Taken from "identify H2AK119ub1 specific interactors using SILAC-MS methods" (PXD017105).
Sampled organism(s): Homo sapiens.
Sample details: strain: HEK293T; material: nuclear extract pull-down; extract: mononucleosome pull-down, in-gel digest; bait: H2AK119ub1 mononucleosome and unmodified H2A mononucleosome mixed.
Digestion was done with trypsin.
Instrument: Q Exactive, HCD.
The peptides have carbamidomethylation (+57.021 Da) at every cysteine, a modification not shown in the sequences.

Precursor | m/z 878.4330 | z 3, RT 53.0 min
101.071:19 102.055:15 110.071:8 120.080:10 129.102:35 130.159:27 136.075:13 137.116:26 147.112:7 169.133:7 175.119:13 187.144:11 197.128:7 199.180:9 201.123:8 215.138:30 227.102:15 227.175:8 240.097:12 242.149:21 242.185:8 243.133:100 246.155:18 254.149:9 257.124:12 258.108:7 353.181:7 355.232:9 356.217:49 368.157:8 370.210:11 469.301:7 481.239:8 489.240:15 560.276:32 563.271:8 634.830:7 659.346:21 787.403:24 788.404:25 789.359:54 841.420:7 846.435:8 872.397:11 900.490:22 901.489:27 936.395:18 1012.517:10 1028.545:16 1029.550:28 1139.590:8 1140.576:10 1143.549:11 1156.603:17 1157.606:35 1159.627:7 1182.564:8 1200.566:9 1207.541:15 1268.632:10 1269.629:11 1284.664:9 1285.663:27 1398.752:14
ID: LKNDIEEQETLLGTIM[Oxidation]PEEESAK
Est. probability: 90%
Modified residues: oxidation on M16 | Molecular formula: C111H185N27O44S | Monoisotopic mass: 2632.2789 Da | Precursor mass error: -0.7 ppm | Backbone bonds with an ion: 7 of 22 | Source protein: DNA repair protein RAD50 (RAD50, Q92878) | Observed mass: 2632.277 Da
Peak labels: immonium Q at 101.071; immonium E at 102.055; y1-H2O+ at 129.102; y1+ at 147.112; y2-NH3+ at 201.123; b2+ at 242.185; y5+ at 563.271; y7+ at 789.359; y8-CH4SO+ at 872.397; y8+ at 936.395; y11-CH4SO+ at 1143.549; b10-H2O+ at 1182.564; b10+ at 1200.566; y11+ at 1207.541